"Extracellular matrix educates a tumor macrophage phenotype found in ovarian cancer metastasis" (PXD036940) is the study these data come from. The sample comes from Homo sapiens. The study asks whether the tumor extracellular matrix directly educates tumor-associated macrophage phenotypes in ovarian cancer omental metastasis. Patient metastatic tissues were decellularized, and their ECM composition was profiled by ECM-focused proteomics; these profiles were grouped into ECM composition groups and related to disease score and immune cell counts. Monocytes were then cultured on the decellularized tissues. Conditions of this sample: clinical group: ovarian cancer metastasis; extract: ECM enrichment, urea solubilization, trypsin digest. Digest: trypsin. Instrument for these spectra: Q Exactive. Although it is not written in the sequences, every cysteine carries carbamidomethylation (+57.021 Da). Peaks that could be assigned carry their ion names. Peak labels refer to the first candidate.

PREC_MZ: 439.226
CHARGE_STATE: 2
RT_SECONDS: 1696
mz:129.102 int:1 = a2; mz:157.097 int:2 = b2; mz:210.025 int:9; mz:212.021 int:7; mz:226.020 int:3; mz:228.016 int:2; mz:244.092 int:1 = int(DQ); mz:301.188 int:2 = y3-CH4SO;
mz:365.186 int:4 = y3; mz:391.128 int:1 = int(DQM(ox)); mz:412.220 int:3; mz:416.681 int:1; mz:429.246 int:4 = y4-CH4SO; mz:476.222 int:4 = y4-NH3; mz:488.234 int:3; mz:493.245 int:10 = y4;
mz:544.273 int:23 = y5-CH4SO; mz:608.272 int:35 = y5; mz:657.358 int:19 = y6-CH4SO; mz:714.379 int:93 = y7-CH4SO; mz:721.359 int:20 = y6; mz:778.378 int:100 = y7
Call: VGLDQM(ox)AK, probability 0.99
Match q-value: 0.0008; Protein: Myosin-11 (MYH11, P35749); Species: Homo sapiens; Order not shown by the fragments: M6-K8